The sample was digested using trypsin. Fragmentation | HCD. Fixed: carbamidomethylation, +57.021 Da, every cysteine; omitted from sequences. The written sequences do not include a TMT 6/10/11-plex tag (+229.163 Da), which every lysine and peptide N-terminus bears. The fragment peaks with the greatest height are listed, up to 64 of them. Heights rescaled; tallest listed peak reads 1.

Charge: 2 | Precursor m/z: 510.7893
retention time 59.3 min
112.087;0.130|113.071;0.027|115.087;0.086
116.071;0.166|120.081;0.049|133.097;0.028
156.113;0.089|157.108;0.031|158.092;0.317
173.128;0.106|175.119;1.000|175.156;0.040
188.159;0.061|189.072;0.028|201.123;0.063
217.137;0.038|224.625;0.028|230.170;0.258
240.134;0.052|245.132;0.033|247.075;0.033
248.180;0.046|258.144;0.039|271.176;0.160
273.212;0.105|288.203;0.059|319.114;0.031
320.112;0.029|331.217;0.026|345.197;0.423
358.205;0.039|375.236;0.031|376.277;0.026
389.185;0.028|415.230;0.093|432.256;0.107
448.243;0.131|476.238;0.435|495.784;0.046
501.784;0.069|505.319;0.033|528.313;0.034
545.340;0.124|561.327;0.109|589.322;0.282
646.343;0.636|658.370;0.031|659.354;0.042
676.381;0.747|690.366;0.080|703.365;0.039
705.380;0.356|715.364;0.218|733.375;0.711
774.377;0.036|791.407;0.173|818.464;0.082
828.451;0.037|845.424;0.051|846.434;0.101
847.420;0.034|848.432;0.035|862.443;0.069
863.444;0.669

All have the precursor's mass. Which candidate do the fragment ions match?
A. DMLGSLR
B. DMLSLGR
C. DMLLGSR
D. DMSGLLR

DMLGSLR, choice A. How many b and y ions match? 11 for A, 7 for B, 7 for C and 7 for D.

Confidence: 0.99
Annotation: 175.119 = y1 | 676.381 = y6 | 733.375 = b5 | 646.343 = b4 | 476.238 = b2 | 345.197 = b1 | 705.380 = a5 | 158.092 = y1-NH3 | 589.322 = b3 | 230.170 = whole tag | 715.364 = b5-H2O | 271.176 = y2-NH3 | 448.243 = a2 | 112.087 = R-NH3 immonium | 545.340 = y5 | 561.327 = a3 | 432.256 = y4 | 173.128 = int. SL-CO | 415.230 = y4-NH3 | 501.784 = prec-H2O++ | 201.123 = int. SL | 288.203 = y2 | 240.134 = int. LGS-H2O | 659.354 = y6-NH3 | 258.144 = int. LGS | 358.205 = y3-NH3 | 217.137 = int. ML-CO | 828.451 = b6-H2O | 528.313 = y5-NH3 | 245.132 = int. ML | 157.108 = y1-H2O | 658.370 = y6-H2O | 375.236 = y3 | 389.185 = int. MLGS